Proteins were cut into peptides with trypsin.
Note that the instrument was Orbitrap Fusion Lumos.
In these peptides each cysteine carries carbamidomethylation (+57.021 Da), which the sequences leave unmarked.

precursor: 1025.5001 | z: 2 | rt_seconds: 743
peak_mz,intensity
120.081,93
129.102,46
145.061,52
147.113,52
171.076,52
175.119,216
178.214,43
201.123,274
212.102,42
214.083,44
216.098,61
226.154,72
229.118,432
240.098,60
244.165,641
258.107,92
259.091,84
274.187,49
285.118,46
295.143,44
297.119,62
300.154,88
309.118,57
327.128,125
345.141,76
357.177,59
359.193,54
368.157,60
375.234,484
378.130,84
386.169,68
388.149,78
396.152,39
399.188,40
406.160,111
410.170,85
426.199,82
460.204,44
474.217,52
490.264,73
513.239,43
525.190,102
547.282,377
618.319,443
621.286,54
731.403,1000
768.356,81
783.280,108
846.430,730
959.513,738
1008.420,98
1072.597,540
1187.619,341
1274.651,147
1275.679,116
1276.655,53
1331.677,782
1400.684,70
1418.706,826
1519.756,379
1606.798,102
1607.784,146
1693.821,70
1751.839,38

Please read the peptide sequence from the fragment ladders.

From precursor m/z 1025.5001 and charge 2+, the neutral mass comes to 2048.986 Da.

For the y series, read from the C-terminus and start from water plus a proton (19.018):
y1 175.119: +156.101 = R
y2 274.187: +99.068 = V
y3 375.234: +101.047 = T
y4 490.264: +115.030 = D
y5 547.282: +57.018 = G
y6 618.319: +71.037 = A
y7 731.403: +113.084 = L/I
y8 846.430: +115.027 = D
y9 959.513: +113.083 = L/I
y10 1072.597: +113.084 = L/I
y11 1187.619: +115.022 = D
y12 1274.651: +87.032 = S
y13 1331.677: +57.026 = G
y14 1418.706: +87.029 = S
y15 1519.756: +101.050 = T
y16 1606.798: +87.042 = S
y17 1693.821: +87.023 = S
Gap between the last y ion and the whole peptide (MH+): 356.17 = unidentified residues

b series, read from the N-terminus, starting from a proton (1.007):
b2 229.118: +228.111 = tentatively D + L/I, or E + V, or M + P, order unknown
b3 300.154: +71.036 = A
b4 357.177: +57.023 = G

Partial sequence: <gap 228.111>AGSSTSGSDLLDLAGDTVR. Each L may be isoleucine.

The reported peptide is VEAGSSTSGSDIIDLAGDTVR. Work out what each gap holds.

228.111: VE, 228.111 by calculation
Total: 2048.986 Da calculated, 2048.986 Da from the precursor.

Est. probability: 0.99
Labelled peaks:
ion	m/z
y1	175.119
y2	274.187
y3	375.234
y4	490.264
y5	547.282
y6	618.319
y7	731.403
y8	846.430
y9	959.513
y10	1072.597
y11	1187.619
y12	1274.651
y13	1331.677
y14	1418.706
y15	1519.756
y16	1606.798
y17	1693.821
b2	229.118
b3	300.154
b4	357.177
b5-H2O	426.199
a2	201.123
internal GS	145.061
internal AGS	216.098
internal EAG-H2O	240.098
internal EAG	258.107
internal EAGS	345.141